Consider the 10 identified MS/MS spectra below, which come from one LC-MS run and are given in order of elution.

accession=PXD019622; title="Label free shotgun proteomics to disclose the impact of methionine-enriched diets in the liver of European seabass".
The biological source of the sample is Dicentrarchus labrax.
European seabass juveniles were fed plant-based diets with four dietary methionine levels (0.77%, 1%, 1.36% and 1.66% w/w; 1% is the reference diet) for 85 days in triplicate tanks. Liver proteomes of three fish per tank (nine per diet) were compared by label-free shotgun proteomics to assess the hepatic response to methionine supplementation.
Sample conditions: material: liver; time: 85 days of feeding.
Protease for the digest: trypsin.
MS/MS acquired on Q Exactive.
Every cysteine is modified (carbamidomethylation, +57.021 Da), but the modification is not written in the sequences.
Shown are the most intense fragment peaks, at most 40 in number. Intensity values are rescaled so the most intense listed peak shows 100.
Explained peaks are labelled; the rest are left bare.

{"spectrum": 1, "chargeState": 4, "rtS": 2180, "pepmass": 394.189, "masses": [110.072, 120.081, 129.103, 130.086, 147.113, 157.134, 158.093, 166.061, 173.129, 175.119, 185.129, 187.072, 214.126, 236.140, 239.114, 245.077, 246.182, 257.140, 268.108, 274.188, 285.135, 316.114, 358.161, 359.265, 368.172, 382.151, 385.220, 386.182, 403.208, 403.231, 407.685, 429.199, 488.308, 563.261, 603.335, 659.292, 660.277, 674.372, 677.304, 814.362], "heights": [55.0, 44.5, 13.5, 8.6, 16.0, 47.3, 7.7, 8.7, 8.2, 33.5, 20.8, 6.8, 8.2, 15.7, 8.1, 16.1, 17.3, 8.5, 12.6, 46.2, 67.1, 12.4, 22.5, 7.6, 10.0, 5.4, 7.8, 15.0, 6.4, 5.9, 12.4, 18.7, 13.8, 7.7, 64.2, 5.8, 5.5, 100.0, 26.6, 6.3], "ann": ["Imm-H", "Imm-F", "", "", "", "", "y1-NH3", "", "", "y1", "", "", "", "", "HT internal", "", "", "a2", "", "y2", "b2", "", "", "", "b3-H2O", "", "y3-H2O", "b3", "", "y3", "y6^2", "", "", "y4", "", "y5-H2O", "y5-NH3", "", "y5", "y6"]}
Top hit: FHTINFHNCEVR
Posterior probability: 0.99
Formula: C69H100N22O19S | Protein match: Heterogeneous nuclear ribonucleoprotein A3 (hnrnpa3, A0A8C4DTD7) | Species: Dicentrarchus labrax

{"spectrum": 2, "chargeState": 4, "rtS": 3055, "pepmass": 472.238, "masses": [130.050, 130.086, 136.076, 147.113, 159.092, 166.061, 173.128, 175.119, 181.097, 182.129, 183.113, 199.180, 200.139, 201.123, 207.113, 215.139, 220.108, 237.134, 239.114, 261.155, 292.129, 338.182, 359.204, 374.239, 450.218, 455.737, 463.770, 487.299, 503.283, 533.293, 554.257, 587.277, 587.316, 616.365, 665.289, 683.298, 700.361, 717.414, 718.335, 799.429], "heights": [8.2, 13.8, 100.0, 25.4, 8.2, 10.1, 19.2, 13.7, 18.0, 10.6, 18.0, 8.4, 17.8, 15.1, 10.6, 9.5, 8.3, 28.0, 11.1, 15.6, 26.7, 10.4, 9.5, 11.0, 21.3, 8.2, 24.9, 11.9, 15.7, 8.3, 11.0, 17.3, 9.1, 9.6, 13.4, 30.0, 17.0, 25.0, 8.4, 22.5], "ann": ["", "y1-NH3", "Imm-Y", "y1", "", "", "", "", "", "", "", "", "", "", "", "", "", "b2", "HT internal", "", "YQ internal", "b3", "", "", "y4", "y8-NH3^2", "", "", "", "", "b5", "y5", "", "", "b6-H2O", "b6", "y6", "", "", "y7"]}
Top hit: VHTSEEIYQVIHTSDK
Posterior probability: 0.99
Formula: C82H128N22O29 | Protein match: Serine protease HTRA2, mitochondrial (LOC127355090, A0A8C4H3S8) | Species: Dicentrarchus labrax

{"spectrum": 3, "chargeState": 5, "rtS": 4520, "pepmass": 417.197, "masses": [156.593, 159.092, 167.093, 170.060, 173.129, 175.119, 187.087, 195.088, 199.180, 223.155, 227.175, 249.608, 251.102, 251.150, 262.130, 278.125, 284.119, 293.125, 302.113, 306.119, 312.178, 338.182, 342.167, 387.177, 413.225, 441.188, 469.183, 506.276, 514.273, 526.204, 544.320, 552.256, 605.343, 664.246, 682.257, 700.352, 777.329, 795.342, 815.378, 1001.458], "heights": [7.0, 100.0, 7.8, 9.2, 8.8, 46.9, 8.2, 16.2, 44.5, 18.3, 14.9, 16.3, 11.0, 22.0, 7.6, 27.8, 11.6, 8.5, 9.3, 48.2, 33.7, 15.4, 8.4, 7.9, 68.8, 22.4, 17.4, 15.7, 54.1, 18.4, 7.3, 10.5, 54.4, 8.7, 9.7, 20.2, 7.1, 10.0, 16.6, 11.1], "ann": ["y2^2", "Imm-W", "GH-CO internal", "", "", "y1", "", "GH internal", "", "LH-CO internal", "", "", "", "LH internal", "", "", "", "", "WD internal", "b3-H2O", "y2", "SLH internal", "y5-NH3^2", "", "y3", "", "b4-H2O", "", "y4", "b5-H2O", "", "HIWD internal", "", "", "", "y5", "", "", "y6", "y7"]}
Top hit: EGHYGSSLHIWDWTTHR
Posterior probability: 0.90
Formula: C94H128N28O27 | Protein match: Methanethiol oxidase (selenbp1, A0A8C4DN00) | Species: Dicentrarchus labrax

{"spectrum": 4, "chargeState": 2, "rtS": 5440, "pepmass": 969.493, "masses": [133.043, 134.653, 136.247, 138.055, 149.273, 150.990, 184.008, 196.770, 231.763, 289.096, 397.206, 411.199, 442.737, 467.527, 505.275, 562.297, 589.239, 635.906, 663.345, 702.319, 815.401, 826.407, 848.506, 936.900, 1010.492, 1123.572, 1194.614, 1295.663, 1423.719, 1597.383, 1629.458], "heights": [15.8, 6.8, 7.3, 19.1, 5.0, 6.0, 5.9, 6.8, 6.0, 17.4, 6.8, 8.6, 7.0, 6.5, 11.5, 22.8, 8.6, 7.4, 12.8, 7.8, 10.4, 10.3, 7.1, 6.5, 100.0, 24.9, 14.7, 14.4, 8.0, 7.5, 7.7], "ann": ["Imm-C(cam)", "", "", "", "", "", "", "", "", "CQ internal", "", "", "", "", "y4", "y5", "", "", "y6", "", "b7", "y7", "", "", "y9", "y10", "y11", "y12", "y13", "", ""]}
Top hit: LLCQQTALPSYTGPNFK
Posterior probability: 0.99
Formula: C87H136N22O26S | Protein match: Chromosome 1 open reading frame 50 (cunh1orf50, E6ZGA2) | Species: Dicentrarchus labrax

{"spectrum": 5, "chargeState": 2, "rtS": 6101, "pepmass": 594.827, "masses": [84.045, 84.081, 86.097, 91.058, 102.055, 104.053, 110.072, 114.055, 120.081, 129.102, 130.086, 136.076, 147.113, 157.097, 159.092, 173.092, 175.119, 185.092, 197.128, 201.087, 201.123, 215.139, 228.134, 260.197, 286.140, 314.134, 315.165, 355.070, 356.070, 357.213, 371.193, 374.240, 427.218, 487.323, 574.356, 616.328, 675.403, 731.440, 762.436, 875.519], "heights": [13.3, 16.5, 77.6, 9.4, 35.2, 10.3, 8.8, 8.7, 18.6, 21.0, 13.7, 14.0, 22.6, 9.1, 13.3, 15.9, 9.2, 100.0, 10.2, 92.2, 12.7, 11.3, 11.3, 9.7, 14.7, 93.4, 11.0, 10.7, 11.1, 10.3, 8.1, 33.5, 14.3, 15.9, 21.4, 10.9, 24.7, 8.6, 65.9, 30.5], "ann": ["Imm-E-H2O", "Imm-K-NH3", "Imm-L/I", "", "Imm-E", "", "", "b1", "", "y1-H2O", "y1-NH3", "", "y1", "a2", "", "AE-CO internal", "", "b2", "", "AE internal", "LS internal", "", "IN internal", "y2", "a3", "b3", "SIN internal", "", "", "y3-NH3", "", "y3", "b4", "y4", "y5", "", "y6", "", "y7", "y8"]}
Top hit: [+42.0106]-AAELSTSINIK
Posterior probability: 0.99
Formula: C51H89N13O19 | Protein match: Sidoreflexin (sfxn1, A0A8C4H7X4) | Species: Dicentrarchus labrax

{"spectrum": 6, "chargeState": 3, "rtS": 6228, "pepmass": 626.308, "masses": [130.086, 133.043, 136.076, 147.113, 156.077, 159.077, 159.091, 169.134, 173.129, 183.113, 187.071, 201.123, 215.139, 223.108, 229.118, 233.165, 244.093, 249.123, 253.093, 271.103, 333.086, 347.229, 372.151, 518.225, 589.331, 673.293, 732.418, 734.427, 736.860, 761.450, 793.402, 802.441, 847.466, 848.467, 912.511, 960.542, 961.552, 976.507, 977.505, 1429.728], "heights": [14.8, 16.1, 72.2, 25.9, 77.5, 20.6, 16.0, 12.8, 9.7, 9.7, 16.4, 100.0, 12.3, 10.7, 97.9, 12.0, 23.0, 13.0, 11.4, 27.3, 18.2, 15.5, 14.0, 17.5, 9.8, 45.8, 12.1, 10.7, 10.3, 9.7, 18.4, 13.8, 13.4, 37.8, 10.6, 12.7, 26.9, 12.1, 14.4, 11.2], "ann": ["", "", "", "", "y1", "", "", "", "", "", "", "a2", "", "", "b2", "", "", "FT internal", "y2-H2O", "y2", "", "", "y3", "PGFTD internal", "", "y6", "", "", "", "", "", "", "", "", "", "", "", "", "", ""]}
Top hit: VELFARPFPM[+15.9949]PGFTDH
Posterior probability: 0.90
Formula: C88H125N21O23S | Protein match: glycine hydroxymethyltransferase (LOC127377667, A0A8C4H5R4) | Species: Dicentrarchus labrax

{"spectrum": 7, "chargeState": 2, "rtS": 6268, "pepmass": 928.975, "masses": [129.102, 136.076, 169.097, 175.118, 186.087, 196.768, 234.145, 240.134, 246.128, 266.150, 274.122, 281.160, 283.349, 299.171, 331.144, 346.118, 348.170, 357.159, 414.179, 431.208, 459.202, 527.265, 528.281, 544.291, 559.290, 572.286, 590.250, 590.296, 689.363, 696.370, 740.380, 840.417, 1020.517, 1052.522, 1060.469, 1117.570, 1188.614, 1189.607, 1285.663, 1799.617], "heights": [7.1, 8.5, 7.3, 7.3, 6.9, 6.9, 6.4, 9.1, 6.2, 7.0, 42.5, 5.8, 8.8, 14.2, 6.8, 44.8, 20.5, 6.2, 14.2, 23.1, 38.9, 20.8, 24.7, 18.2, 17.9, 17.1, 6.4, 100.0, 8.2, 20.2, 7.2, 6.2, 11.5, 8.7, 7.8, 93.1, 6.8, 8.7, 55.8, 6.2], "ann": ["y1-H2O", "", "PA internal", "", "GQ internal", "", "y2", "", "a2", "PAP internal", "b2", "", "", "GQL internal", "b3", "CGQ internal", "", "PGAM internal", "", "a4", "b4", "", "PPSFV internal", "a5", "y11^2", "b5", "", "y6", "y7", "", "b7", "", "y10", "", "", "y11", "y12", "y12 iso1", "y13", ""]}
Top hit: LCGQLPAPPSFVPGAMSK
Posterior probability: 0.99
Formula: C83H133N21O23S2

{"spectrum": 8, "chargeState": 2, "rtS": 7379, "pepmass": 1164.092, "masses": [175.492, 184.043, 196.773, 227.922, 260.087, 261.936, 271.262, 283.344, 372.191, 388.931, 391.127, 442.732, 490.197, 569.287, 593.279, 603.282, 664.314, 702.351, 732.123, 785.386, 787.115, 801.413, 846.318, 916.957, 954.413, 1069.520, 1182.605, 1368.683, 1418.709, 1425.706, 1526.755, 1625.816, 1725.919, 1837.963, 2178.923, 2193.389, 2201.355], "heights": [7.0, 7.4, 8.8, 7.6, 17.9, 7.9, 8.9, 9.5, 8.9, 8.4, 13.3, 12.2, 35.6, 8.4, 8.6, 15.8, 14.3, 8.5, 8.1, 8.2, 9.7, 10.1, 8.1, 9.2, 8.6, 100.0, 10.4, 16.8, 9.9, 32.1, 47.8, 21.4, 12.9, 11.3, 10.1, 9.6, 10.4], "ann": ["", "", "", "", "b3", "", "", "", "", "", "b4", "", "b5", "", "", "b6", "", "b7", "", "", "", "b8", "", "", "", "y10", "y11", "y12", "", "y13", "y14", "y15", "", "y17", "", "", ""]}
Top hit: SGDMVIVVTGWIPGSGHTNIMR
Posterior probability: 0.90
Formula: C101H163N29O30S2 | Protein match: Pyruvate kinase (pklr, A0A8C4E580) | Species: Dicentrarchus labrax

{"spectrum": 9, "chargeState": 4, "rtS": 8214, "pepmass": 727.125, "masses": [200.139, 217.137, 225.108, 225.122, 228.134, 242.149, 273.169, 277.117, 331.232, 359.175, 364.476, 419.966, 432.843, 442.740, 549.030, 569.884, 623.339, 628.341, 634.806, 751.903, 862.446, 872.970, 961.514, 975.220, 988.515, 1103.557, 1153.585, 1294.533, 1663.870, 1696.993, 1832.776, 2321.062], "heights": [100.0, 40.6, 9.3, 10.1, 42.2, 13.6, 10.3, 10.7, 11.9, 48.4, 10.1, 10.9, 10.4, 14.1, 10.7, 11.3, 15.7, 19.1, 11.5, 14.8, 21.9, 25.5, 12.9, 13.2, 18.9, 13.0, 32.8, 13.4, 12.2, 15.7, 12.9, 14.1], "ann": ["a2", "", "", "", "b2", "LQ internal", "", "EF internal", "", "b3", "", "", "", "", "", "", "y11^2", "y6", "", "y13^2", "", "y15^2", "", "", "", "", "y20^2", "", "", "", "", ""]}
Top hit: NLMLQTTEETIEKEFNSLRPGAVER
Posterior probability: 0.90
Formula: C124H205N35O43S | Protein match: APOBEC1 complementation factor (a1cf, A0A8C4F0L1) | Species: Dicentrarchus labrax

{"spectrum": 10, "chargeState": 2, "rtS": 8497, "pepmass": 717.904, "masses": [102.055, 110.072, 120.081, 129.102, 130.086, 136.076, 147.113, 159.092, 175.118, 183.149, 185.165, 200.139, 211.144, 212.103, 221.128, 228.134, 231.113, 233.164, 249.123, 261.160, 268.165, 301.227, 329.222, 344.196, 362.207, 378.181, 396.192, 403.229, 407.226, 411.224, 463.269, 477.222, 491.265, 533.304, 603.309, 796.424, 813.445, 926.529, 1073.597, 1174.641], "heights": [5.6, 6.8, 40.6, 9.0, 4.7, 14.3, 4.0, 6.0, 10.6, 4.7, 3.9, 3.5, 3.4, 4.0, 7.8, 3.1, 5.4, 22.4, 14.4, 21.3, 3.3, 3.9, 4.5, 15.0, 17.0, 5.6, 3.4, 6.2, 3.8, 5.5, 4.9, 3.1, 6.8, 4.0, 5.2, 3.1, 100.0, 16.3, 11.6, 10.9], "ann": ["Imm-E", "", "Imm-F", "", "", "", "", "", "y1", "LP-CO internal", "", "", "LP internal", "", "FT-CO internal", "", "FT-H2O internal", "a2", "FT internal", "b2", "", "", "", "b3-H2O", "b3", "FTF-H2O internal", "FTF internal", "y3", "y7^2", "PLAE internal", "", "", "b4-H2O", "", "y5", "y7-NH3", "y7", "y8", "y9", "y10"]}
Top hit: LFTFLPLAEVER
Posterior probability: 0.99
Formula: C69H107N15O18 | Protein match: Tyrosine--tRNA ligase (yars2, A0A8P4K9V0) | Species: Dicentrarchus labrax